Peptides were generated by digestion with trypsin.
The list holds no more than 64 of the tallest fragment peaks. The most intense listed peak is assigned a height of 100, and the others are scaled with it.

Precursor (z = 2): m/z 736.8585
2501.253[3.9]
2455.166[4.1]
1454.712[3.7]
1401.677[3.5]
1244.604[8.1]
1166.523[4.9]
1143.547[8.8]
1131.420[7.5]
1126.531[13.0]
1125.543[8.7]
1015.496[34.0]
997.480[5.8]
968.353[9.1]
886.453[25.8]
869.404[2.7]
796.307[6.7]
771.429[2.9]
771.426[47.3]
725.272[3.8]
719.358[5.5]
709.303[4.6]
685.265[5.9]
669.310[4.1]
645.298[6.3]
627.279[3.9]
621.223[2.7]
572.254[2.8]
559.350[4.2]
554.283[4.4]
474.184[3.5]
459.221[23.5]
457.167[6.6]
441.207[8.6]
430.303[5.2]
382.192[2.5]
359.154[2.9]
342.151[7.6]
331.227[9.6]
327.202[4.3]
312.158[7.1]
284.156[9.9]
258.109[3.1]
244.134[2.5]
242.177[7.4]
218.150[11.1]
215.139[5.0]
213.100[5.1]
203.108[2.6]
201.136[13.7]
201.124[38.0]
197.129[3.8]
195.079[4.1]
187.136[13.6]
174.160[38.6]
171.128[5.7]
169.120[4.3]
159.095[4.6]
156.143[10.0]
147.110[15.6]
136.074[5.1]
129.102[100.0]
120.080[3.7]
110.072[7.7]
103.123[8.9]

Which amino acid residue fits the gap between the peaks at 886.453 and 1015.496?
They sit 129.043 apart, and that matches glutamate (E) (residue mass 129.043).

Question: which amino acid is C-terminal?
Lysine, K.

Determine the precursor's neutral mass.
1471.702 Da, from (m/z − 1.00728) × 2.

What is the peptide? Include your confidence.
#1 DLTQEDPDEVIAK | 0.99

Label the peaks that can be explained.
y1-H2O 129.10
y7 771.43
a2 201.12
y9 1015.50
y8 886.45
y10-NH3 1126.53
y2 218.15
y10 1143.55
y10-H2O 1125.54
y11 1244.60
b3-H2O 312.16
b6-NH3 685.27
y9-H2O 997.48
y4 430.30
PDEVI internal 554.28
y5 559.35
TQED internal 474.18
TQE internal 359.15

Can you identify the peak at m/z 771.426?
It is y7 at m/z 771.426: the last 7 residues (PDEVIAK), charge 1+.